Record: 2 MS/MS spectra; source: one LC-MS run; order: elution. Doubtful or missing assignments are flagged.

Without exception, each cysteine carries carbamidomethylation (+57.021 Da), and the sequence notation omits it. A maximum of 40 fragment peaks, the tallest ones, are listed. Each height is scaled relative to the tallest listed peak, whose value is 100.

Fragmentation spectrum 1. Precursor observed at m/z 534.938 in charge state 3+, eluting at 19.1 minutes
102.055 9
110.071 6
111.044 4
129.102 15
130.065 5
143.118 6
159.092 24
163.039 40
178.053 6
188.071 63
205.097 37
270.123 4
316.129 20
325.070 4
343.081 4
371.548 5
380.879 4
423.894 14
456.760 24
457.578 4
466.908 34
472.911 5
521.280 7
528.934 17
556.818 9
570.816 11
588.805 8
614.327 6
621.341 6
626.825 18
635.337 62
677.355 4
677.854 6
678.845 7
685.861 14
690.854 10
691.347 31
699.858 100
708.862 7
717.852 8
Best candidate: ARRRKEDEVEEW
Probability: 90%
Modifications: none
Calculated mass: 1601.7910 Da
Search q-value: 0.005
From protein: Ezrin (EZR, P15311)
Position in protein: 434-445
Annotation: 102.055 = imm E, 159.092 = imm W, 205.097 = y1, 316.129 = y2-18, 456.760 = b7(2+), 521.280 = b8(2+), 528.934 = precursor-18(3+), 570.816 = b9(2+), 626.825 = b10-17(2+), 635.337 = b10(2+), 690.854 = b11-18(2+), 691.347 = b11-17(2+), 699.858 = b11(2+)

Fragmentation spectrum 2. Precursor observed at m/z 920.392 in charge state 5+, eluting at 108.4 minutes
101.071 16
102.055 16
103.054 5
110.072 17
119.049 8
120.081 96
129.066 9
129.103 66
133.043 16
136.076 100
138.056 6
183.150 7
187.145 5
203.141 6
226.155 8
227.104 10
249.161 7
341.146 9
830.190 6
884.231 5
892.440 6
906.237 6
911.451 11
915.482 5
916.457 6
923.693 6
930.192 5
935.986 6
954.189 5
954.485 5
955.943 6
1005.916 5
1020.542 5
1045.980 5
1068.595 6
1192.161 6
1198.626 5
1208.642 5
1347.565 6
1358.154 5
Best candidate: no confident match

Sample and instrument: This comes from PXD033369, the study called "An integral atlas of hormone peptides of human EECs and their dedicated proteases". The sample was sourced from Homo sapiens. Lysates: urea lysis, methanol/chloroform peptide extraction; supernatants acidified. Reduction/alkylation, Oasis HLB SPE. Nano-LC C18 (Poroshell 50 cm), 95 min gradient, Orbitrap Exploris 480 DDA, stepped HCD. Sample details: genotype: CPE knockout. There was no protease digestion in this experiment. The mass spectrometer used for acquisition was Orbitrap Exploris 480.